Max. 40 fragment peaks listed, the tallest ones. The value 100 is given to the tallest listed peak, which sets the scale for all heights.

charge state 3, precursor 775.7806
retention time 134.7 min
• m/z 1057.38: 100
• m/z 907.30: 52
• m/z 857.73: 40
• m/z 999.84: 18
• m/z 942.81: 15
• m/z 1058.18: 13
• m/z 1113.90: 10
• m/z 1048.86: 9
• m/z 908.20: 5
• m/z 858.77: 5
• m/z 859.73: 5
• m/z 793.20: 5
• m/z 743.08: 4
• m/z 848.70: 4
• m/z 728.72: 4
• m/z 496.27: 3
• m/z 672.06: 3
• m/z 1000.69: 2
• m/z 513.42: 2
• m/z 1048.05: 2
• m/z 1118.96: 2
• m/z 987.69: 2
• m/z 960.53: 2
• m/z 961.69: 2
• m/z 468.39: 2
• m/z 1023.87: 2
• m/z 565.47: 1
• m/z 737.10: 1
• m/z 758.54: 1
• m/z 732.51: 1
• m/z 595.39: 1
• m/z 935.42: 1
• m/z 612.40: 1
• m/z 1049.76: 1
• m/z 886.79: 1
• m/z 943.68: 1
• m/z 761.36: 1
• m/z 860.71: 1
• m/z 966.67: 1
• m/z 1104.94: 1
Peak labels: [(672.06, "y12++"), (728.72, "y13++"), (793.20, "y14++"), (857.73, "y15++"), (907.30, "y16++"), (942.81, "y17++"), (999.84, "y18++"), (1057.38, "y19++"), (1113.90, "y20++"), (743.08, "y20+++"), (513.42, "b5"), (848.70, "y15-H2O++"), (1048.05, "y19-H2O++"), (496.27, "b5-NH3")]
Leading candidate: VLDNAVEELELITGQK[+8.0142]PLVTK[+8.0142]
Est. probability: 0.99
PTMs: a heavy SILAC label on K16 and a heavy SILAC label on K21; Calculated mass: 2324.3174 Da; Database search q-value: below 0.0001; Species: Staphylococcus aureus

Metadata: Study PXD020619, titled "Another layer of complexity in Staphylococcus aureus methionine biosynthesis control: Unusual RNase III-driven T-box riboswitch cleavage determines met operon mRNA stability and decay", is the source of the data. Sample source (organism): Staphylococcus aureus subsp. aureus str. Newman. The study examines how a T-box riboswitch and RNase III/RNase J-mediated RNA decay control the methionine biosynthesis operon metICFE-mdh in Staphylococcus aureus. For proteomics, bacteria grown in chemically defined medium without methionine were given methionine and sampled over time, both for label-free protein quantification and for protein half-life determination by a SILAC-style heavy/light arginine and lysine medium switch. enzyme=trypsin. Frag. method: CID. Expect fragment mass errors of up to 0.5 m/z.